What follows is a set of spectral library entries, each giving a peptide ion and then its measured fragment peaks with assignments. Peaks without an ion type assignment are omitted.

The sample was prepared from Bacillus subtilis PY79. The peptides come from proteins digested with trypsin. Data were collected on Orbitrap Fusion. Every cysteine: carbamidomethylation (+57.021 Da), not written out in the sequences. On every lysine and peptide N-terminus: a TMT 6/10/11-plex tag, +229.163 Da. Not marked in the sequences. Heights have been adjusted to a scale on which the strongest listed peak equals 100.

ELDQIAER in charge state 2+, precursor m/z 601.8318
(899.507,20) <b(6)>
(844.456,29) <y(7)>
(828.470,33) <b(5)>
(800.474,14) <a(5)>
(731.371,11) <y(6)>
(715.386,100) <b(4)>
(687.390,14) <a(4)>
(616.344,66) <y(5)>
(599.319,10) <y(5)-NH3>
(598.334,9) <y(5)-H2O>
(587.326,88) <b(3)>
(488.285,5) <y(4)>
(472.299,16) <b(2)>
(375.200,7) <y(3)>
(359.214,26) <b(1)>
(358.174,7) <y(3)-NH3>
(357.179,13) <internal-LDQ>
(331.219,14) <a(1)>
(304.163,10) <y(2)>
(287.136,7) <y(2)-NH3>
(230.171,64) <tag ion>
(175.120,61) <y(1)>
(158.093,11) <y(1)-NH3>
(102.055,6) <immonium E>
Assignment confidence: confident

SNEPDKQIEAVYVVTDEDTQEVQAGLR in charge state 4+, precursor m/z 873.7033
(2031.122,4) <b(14)>
(1932.051,20) <b(13)>
(1904.058,2) <a(13)>
(1832.983,54) <b(12)>
(1804.988,9) <a(12)>
(1669.920,87) <b(11)>
(1641.925,15) <a(11)>
(1570.851,100) <b(10)>
(1552.834,3) <b(10)-H2O>
(1499.814,55) <b(9)>
(1482.800,1) <b(9)-NH3>
(1471.816,6) <a(9)>
(1461.684,6) <y(13)>
(1370.770,21) <b(8)>
(1360.638,5) <y(12)>
(1342.776,4) <a(8)>
(1257.686,28) <b(7)>
(1245.607,4) <y(11)>
(1239.676,1) <b(7)-H2O>
(1229.691,3) <a(7)>
(1227.602,3) <y(11)-H2O>
(1129.627,7) <b(6)>
(1116.566,7) <y(10)>
(1001.540,9) <y(9)>
(900.491,8) <y(8)>
(883.467,3) <y(8)-NH3>
(826.956,2) <b(11)-NH3(2+)>
(772.434,14) <y(7)>
(772.366,6) <b(5)>
(643.390,12) <y(6)>
(560.289,7) <b(3)>
(544.321,8) <y(5)>
(532.296,1) <a(3)>
(527.295,2) <y(5)-NH3>
(461.151,2) <internal-TDED>
(431.246,2) <b(2)>
(416.262,7) <y(4)>
(345.225,5) <y(3)>
(317.202,1) <b(1)>
(263.139,2) <internal-VY>
(258.108,1) <internal-QE>
(245.077,2) <internal-DE>
(235.144,2) <internal-VY-CO>
(230.170,5) <tag ion>
(230.113,2) <internal-TQ>
(217.082,4) <internal-TD>
(201.123,1) <internal-VT>
(175.119,5) <y(1)>
(136.075,10) <immonium Y>
Assignment confidence: confident

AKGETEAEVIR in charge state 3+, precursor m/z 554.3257
(1373.770,16) <b(9)>
(1274.688,100) <b(8)>
(1246.707,19) <a(8)>
(1145.659,39) <b(7)>
(1074.619,38) <b(6)>
(1046.625,10) <a(6)>
(1003.505,9) <y(9)>
(945.580,4) <b(5)>
(844.530,8) <b(4)>
(817.443,8) <y(7)>
(816.533,5) <a(4)>
(587.353,10) <y(5)>
(387.271,8) <y(3)>
(301.207,5) <b(1)>
(273.213,4) <a(1)>
(271.176,5) <y(2)-NH3>
(230.170,47) <tag ion>
(175.119,33) <y(1)>
(102.055,4) <immonium E>
Assignment confidence: confident